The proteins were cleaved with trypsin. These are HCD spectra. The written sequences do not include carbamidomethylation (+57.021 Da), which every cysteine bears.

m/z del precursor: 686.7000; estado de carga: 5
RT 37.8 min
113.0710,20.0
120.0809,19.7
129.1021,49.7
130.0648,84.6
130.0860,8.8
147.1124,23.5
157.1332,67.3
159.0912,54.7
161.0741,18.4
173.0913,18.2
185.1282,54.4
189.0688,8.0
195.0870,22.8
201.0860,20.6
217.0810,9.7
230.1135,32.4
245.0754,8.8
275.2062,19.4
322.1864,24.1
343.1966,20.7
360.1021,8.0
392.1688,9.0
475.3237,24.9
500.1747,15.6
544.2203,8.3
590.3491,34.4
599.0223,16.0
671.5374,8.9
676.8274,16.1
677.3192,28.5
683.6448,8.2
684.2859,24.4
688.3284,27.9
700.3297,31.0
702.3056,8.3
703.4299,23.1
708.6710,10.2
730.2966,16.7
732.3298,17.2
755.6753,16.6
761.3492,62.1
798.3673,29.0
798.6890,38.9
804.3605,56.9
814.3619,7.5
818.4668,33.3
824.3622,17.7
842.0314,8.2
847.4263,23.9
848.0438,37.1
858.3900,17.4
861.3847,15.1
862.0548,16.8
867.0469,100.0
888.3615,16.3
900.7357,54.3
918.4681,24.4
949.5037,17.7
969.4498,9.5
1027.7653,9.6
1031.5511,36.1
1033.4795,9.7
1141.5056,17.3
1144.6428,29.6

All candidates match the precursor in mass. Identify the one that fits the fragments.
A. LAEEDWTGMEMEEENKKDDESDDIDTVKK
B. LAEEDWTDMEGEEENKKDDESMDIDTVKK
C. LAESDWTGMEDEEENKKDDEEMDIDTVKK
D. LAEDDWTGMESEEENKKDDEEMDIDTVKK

Best fit: D

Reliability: 99%
Fragment matches: y1 at 147.1124, y2 at 275.2062, y4 at 475.3237, y5 at 590.3491, y6 at 703.4299, y7 at 818.4668, y8 at 949.5037, y14++ at 847.4263, y17++ at 1033.4795, y18+++ at 732.3298, y19++ at 1141.5056, y19+++ at 761.3492, y20+++ at 804.3605, y21+++ at 848.0438, y22+++ at 867.0469, y23+++ at 900.7357, b2 at 185.1282, b5 at 544.2203, b6 at 730.2966, b8 at 888.3615, y1-H2O at 129.1021, y1-NH3 at 130.0860, a2 at 157.1332, a6 at 702.3056, int(GM-CO) at 161.0741, int(AE-CO) at 173.0913, int(GM) at 189.0688, int(AE) at 201.0860, int(ES) at 217.0810, int(ED) at 245.0754, int(EDD) at 360.1021, immonium W at 159.0912